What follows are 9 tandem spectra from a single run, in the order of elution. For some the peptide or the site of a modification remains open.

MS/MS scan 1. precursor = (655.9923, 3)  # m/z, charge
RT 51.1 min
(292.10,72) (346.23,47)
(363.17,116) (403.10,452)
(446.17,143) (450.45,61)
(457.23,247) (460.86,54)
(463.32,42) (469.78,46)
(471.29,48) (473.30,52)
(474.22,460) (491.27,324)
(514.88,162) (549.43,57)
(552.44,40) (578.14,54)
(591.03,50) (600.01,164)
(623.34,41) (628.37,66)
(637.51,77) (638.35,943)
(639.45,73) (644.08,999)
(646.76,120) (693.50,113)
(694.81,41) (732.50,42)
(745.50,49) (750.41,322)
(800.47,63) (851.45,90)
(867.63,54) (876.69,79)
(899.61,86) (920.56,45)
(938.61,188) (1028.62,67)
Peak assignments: {"450.45": "b8^2", "460.86": "y10-H2O^2", "469.78": "y10^2", "514.88": "b9^2", "549.43": "b10-H2O^2", "600.01": "b11-H2O^2", "628.37": "b12-H2O^2", "637.51": "b12^2", "693.50": "y7", "732.50": "y8-H2O", "745.50": "b14^2", "750.41": "y8", "800.47": "b7", "851.45": "y9", "867.63": "y17-H2O^2", "876.69": "y17^2", "899.61": "b8", "938.61": "y10", "1028.62": "b9"}
Possible identities:
#1 TLDKDLNVESTGDTSAATK | secure
Modifications: none
Elemental formula: C80H136N22O35
Bonds covered: 8 of 18
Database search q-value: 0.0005
Source protein: Large ribosomal subunit protein uL18 (rplR, P46899)
Protein positions: 58-76
Species: Bacillus subtilis
Specificity: one end was not made by the enzyme
Residues the ladder does not order: T1-L2, D3-N7, D13-T14, S15-K19

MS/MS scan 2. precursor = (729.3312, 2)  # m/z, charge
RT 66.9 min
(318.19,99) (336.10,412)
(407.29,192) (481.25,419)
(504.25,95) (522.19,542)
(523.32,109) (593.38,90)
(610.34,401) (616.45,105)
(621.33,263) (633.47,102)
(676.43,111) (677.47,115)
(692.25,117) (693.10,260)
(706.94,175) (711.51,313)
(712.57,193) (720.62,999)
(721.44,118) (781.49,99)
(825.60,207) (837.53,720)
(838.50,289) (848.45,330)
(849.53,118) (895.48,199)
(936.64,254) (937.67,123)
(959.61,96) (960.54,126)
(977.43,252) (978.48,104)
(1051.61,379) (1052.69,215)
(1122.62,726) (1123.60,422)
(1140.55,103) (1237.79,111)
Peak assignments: {"318.19": "y3 or b2-H2O", "336.10": "b2", "407.29": "b3", "481.25": "y4", "504.25": "b4-H2O", "522.19": "b4", "523.32": "b4+i", "593.38": "a5 or y5-NH3", "610.34": "y5", "621.33": "b5", "720.62": "prec-H2O^2", "837.53": "y7", "838.50": "y7+i", "848.45": "b7", "849.53": "b7+i", "936.64": "y8", "937.67": "y8+i", "959.61": "b8-H2O", "960.54": "b8-NH3", "977.43": "b8", "978.48": "b8+i", "1051.61": "y9", "1052.69": "y9+i", "1122.62": "y10", "1123.60": "y10+i", "1140.55": "b9", "1237.79": "y11"}
Possible identities:
#1 (cam)-YDADVNLEYNGK | favoured

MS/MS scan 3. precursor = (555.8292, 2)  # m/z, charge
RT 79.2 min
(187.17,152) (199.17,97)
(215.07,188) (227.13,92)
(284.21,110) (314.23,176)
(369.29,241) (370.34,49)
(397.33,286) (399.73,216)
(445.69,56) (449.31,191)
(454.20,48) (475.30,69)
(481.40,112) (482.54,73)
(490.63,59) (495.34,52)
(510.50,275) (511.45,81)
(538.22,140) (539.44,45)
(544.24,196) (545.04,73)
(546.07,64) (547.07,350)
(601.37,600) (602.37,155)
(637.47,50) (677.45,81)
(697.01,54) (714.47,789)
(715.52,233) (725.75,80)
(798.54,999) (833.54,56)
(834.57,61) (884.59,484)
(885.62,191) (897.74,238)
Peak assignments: {"187.17": "y2-NH3", "199.17": "a2", "227.13": "b2", "284.21": "b3", "314.23": "y4-H2O", "369.29": "a4", "397.33": "b4", "510.50": "b5", "511.45": "b5+i", "544.24": "y6", "547.07": "prec-H2O^2", "601.37": "y7", "602.37": "y7+i", "714.47": "y8", "715.52": "y8+i", "884.59": "y10", "885.62": "y10+i"}
Possible identities:
#1 LIGIIGPN(deam)GAGK | favoured

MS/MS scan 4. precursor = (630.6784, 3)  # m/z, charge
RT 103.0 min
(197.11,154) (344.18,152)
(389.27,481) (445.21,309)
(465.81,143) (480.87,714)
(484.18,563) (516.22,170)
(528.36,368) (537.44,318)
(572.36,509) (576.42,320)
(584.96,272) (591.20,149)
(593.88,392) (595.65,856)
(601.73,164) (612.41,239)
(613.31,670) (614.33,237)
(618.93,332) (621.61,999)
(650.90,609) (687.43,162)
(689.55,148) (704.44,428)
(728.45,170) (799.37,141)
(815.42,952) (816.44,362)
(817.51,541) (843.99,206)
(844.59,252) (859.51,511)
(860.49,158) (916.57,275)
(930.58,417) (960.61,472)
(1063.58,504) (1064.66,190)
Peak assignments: {"344.18": "y6^2", "465.81": "b8^2", "480.87": "y9^2", "516.22": "b9^2", "537.44": "y10^2", "572.36": "y5", "584.96": "y11-H2O^2", "591.20": "b5", "593.88": "y11^2", "687.43": "y6", "704.44": "b6", "799.37": "b15-H2O^2 or b7-H2O", "817.51": "b7", "843.99": "y15-H2O^2", "859.51": "y8", "860.49": "y8+i", "930.58": "b8", "960.61": "y9"}
Possible identities:
#1 GKYELLLLTN(deam)GDPSLQK | probable
Modifications: deamidation on N10
Elemental formula: C85H140N20O28
Bonds covered: 7 of 16
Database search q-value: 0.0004
Source protein: Phosphoserine phosphatase (serB, P94512)
Protein positions: 145-161
Species: Bacillus subtilis
Residues the ladder does not order: G1-L5, N10-G11, P13-K17

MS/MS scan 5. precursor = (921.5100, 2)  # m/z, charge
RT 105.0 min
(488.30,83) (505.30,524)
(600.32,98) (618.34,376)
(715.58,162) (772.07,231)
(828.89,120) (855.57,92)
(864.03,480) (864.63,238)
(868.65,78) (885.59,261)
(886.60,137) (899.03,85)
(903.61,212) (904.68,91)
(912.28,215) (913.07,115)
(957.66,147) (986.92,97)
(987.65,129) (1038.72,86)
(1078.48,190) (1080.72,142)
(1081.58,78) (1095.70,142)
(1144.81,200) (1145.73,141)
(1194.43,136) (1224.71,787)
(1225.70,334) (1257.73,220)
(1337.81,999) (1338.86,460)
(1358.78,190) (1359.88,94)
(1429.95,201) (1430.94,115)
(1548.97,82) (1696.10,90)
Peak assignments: {"488.30": "y4-NH3", "505.30": "y4", "600.32": "y5-H2O", "618.34": "y5", "715.58": "y13^2", "772.07": "y14^2", "864.03": "y16^2", "868.65": "b9-NH3", "885.59": "b9", "886.60": "b9+i", "957.66": "y8", "1095.70": "b11", "1224.71": "b12", "1225.70": "b12+i", "1257.73": "y11", "1337.81": "b13", "1338.86": "b13+i", "1358.78": "y12", "1359.88": "y12+i", "1429.95": "y13", "1430.94": "y13+i", "1548.97": "b15", "1696.10": "b16"}
Possible identities:
#1 N(deam)AIIATGSRPIELPNFK | probable
Modifications: deamidation on N1
Elemental formula: C83H136N22O25
Bonds covered: 11 of 16
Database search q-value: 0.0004
Source protein: Dihydrolipoyl dehydrogenase (pdhD, P21880)
Protein positions: 142-158
Species: Bacillus subtilis
Residues the ladder does not order: A2-I3, G7-R9, P10-I11, P14-N15

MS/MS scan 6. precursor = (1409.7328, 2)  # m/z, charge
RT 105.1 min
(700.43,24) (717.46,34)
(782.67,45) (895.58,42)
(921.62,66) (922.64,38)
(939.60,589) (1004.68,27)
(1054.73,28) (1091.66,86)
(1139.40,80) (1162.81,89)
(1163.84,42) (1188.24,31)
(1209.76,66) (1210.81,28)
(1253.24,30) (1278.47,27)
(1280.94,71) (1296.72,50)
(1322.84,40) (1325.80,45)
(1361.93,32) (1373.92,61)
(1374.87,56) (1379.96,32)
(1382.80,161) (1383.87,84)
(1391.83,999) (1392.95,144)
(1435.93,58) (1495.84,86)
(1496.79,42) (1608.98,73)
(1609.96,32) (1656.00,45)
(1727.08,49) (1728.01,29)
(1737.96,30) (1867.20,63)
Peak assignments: {"700.43": "y6-NH3", "717.46": "y6", "1004.68": "y9", "1091.66": "y10", "1139.40": "y21^2", "1162.81": "y11", "1163.84": "y11+i", "1209.76": "b11", "1210.81": "b11+i", "1322.84": "b12", "1325.80": "y12", "1382.80": "y13", "1383.87": "y13+i", "1435.93": "b13", "1495.84": "y14", "1496.79": "y14+i", "1608.98": "y15", "1609.96": "y15+i", "1656.00": "b15", "1727.08": "b16", "1728.01": "b16+i", "1737.96": "y16"}
Possible identities:
#1 IISINPANKEEIIGYASTADQELAEK at M+1 | probable
Modifications: none
Elemental formula: C123H201N31O44
Bonds covered: 10 of 25
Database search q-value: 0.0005
Source protein: 1-pyrroline-5-carboxylate dehydrogenase (rocA, P39634)
Protein positions: 52-77
Species: Bacillus subtilis
Residues the ladder does not order: I1-N5, P6-E10, T18-D20, Q21-K26

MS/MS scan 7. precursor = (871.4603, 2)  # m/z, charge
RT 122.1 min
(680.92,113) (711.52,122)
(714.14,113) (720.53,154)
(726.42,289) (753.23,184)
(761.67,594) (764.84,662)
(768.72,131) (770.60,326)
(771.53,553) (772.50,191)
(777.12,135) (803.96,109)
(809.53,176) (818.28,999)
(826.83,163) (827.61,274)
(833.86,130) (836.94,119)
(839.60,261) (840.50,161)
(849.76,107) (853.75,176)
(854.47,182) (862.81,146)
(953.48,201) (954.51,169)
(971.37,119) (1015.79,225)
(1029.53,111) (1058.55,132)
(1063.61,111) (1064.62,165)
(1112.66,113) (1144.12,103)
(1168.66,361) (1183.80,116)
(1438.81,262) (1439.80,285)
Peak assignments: {"726.42": "b6", "770.60": "b14^2", "839.60": "b7", "840.50": "b7+i", "1112.66": "y11-NH3", "1168.66": "b10", "1438.81": "b13", "1439.80": "b13+i"}
Possible identities:
#1 HIYAQIIDDVNGVTLA | favoured

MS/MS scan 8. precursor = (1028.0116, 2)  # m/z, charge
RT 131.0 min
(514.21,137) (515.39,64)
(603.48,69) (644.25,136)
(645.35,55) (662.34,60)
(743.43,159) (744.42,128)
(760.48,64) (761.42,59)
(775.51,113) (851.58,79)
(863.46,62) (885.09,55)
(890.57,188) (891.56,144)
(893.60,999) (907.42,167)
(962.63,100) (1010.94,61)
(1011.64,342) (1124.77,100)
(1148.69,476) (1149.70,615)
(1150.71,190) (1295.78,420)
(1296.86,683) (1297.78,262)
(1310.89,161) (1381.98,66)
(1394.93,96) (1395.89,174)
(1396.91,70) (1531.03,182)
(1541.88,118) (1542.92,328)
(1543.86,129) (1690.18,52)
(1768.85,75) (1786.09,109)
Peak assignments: {"514.21": "b5", "644.25": "b6-NH3", "645.35": "b6-NH3+i", "743.43": "b7-NH3", "760.48": "b7", "851.58": "y8", "890.57": "b8-NH3", "907.42": "b8", "1148.69": "y11", "1295.78": "y12", "1394.93": "y13", "1541.88": "y14"}
Possible identities:
#1 (cam)-GDANVFVFPSLEAGNIGYK | outside chance

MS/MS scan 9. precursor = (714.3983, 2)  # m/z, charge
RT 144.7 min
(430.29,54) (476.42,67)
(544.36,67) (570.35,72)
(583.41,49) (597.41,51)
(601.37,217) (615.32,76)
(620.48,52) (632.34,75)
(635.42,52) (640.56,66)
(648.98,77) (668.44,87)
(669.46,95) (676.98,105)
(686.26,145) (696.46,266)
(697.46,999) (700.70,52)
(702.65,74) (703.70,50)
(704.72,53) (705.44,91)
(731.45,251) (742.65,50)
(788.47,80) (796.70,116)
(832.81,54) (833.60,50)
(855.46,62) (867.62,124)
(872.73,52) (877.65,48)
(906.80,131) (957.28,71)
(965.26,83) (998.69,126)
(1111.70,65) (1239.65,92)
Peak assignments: {"430.29": "y4", "544.36": "b5-NH3", "615.32": "b6-NH3", "632.34": "b6", "640.56": "y6", "697.46": "y7", "705.44": "prec-H2O^2", "731.45": "b7", "788.47": "b8", "796.70": "y8", "867.62": "y9", "998.69": "b10", "1111.70": "b11", "1239.65": "b12"}
Possible identities:
#1 LGNFEAVGPILQGL | secure
Modifications: none
Elemental formula: C66H106N16O19
Bonds covered: 7 of 13
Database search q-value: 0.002
Source protein: Phosphate acetyltransferase (pta, P39646)
Protein positions: 282-295
Species: Bacillus subtilis
Specificity: one end was not made by the enzyme
Residues the ladder does not order: L1-E5, P9-I10, G13-L14

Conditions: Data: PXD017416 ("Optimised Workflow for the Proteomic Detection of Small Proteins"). The sample was taken from Bacillus subtilis subsp. subtilis str. 168. It compares small protein enrichment on small-pore solid phase material, alternative proteases to trypsin (Lys-C, Arg-C, chymotrypsin) and a proteogenomic search database, and applies the protocol to cells grown under 14 conditions. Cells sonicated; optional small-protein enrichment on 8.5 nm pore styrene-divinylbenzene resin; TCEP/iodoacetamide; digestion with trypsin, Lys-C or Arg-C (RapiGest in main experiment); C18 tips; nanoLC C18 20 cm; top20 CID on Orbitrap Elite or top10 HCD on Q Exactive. Experimental condition: strain: 168 trp+; material: cells; extract: trypsin digest; method: LTQ Orbitrap Elite, CID. Proteins were digested with trypsin. Fragmentation type: CID. Expect fragment mass errors of up to 0.5 m/z.